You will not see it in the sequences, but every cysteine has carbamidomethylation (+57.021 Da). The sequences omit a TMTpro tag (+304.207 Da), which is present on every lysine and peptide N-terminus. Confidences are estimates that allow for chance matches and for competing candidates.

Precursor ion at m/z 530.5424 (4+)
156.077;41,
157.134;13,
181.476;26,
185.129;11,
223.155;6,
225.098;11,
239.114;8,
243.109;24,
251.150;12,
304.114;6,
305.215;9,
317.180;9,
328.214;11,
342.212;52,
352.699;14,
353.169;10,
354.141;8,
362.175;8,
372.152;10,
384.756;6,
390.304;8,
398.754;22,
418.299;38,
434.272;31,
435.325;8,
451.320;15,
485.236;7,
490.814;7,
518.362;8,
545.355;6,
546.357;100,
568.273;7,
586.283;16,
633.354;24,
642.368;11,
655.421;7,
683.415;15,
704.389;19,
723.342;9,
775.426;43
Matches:
  LQHLALSTDIHTIESH: 0.99
Mods: only the fixed ones
Elemental formula: C87[13C]7H152N24[15N]2O29
Calculated mass: 2118.1394 Da
Error: +0.5 ppm
Bonds covered: 13 of 15
Protein match: Nesprin-1 (Syne1, Q6ZWR6)
Residues: 8468-8483
Organism: Mus musculus
Measured neutral mass: 2118.140 Da
Termini: one end was not made by the enzyme
Order not fixed by the main ion series: S7-D9
Peak labels: 156.077 y1, 157.134 internal LA-28, 185.129 internal LA, 223.155 internal HL-28, 225.098 y2-18, 239.114 internal HT, 243.109 y2, 251.150 internal HL, 304.114 internal STD, 305.215 cleaved tag, 342.212 b3^2, 353.169 y6-18^2, 354.141 y3-18, 362.175 y6^2, 372.152 y3, 390.304 a1, 398.754 b4^2, 418.299 b1, 434.272 b5^2, 485.236 y4, 490.814 b6^2, 518.362 a2, 546.357 b2, 568.273 y5-18, 586.283 y5, 642.368 b9^2, 655.421 a3, 683.415 b3, 723.342 y6

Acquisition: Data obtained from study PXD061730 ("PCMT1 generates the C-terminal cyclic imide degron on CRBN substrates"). Species listed for the study: Homo sapiens and Mus musculus. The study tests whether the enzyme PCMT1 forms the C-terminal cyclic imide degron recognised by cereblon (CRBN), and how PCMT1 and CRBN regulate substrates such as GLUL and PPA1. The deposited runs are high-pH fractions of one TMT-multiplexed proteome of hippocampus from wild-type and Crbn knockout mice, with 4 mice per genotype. Conditions of this sample: run type: fraction series; material: hippocampus; tmt channels: wild type and Crbn knockout mice (4 each); fraction: 14. Digestion: trypsin. Instrument and fragmentation method: Orbitrap Eclipse, HCD.